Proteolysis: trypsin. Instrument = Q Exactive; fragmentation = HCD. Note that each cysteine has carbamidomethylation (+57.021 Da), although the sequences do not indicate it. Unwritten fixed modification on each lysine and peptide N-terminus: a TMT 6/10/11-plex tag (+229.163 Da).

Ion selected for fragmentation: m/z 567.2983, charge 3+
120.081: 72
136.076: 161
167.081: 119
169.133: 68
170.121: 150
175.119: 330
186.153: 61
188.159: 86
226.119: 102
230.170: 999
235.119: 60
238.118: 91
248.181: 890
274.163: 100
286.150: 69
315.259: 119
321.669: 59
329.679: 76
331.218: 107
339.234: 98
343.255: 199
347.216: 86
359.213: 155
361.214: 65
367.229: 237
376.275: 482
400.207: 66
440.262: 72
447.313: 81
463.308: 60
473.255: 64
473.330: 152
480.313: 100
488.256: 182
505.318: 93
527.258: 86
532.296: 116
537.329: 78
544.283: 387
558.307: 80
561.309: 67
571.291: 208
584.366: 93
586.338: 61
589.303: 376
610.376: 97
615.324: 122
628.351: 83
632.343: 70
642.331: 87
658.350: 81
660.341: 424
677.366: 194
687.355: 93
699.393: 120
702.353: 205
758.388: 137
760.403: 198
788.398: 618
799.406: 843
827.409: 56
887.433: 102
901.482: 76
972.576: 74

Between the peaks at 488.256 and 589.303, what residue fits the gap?
The gap equals 101.047 and corresponds to threonine (T), which has a residue mass of 101.048.

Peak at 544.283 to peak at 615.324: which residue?
The residue mass of alanine (A) is 71.037, which matches the gap of 71.041.

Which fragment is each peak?
y1 175.12, y5 544.28, y6 615.32, y7 702.35, y8 799.41, y8^2+ 400.21, b1 359.21, b2 488.26, b3 589.30, b4 660.34, b5 788.40, b6 901.48, y5-NH3 527.26, b3-H2O 571.29, b4-H2O 642.33, a1 331.22, a3 561.31, a4 632.34, a5 760.40, intact tag 230.17

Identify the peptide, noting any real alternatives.
EETAQLPSAPQGSR (prob. 0.99)

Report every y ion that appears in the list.
y1, y5, y6, y7 and y8.